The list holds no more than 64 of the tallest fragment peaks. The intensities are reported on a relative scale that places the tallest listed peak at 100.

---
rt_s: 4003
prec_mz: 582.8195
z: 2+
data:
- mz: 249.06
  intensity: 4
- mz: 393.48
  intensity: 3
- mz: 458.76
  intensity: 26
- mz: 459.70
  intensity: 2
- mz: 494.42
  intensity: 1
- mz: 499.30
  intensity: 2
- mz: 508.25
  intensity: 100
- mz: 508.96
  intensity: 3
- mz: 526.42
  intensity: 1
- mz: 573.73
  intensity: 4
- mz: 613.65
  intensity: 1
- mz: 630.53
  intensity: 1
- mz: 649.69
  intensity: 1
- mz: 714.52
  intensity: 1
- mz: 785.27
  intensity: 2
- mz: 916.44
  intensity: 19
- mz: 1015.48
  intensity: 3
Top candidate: (tmt)-GVLSQAMVM
Confidence: confident, 99%
Modifications: a TMT 6/10/11-plex tag on the N-terminus; Elemental formula: C47[13C]4H90N11[15N]O14S2; Monoisotopic mass: 1163.6245 Da; Precursor mass error: -0.1 ppm; Matched intensity: 20%; Cleavages seen: 4 of 8; Specificity: one end was not made by the enzyme; Stretches of unproven order: G1-L3, S4-A6
Ions assigned: 916.44 [b7], 249.06 [y2], 573.73 [precursor-H2O++], 1015.48 [b8], 785.27 [b6], 499.30 [b3]

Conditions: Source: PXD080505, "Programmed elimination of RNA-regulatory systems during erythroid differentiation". The study's record names Homo sapiens and Mus musculus. Recorded for this sample: material: sorted blood reticulocytes; method: TMT multiplexed, SPS-MS3 with FAIMS; fraction: BPRP fraction 12. The peptides result from digestion with trypsin. How were the ions fragmented? By CID. Expect fragment mass errors of up to 0.5 m/z.